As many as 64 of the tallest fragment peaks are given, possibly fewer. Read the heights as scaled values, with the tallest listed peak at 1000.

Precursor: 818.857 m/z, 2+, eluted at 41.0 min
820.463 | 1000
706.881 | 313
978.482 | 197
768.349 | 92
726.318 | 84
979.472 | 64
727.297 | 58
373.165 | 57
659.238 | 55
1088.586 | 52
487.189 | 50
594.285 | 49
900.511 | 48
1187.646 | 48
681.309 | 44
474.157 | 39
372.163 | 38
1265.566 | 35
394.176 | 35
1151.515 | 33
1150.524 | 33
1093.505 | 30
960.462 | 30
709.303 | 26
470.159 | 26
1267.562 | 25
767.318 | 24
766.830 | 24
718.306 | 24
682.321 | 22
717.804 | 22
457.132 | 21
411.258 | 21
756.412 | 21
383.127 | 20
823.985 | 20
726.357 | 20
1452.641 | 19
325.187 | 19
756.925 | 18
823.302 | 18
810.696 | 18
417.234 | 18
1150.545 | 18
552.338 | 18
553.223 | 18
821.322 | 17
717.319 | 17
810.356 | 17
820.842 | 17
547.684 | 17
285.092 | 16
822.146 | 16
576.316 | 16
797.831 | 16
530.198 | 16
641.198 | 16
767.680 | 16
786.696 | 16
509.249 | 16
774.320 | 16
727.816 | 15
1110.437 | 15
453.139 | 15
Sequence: NAWDGDPLSSSLSC(+57.02)K
Est. probability: 99%
Modified residues: carbamidomethylation on C14
Formula: C68H105N19O26S
Explained intensity: 28%
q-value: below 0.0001
Order taken from the database: N1-A2, P7-L8, S11-L12, S13-K15
Annotation: 978.48 (y_9) | 768.35 (y_7) | 726.32 (y_13++) | 659.24 (b_6) | 487.19 (b_4) | 594.29 (y_5) | 681.31 (y_6) | 474.16 (internal WDGD) | 372.16 (b_3) | 1265.57 (y_12) | 394.18 (y_3) | 1093.51 (y_10) | 960.46 (y_9-H2O) | 470.16 (b_4-NH3) | 718.31 (y_13-NH3++ isotope) | 717.80 (y_13-NH3++) | 1150.55 (y_11) | 717.32 (y_13-H2O++) | 810.36 (precursor-NH3++)

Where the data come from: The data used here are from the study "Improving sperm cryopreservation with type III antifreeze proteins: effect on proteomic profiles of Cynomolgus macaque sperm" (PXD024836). Experimental condition: organism: Macaca fascicularis; material: sperm. The enzyme used for digestion was trypsin. Data were collected on timsTOF Pro.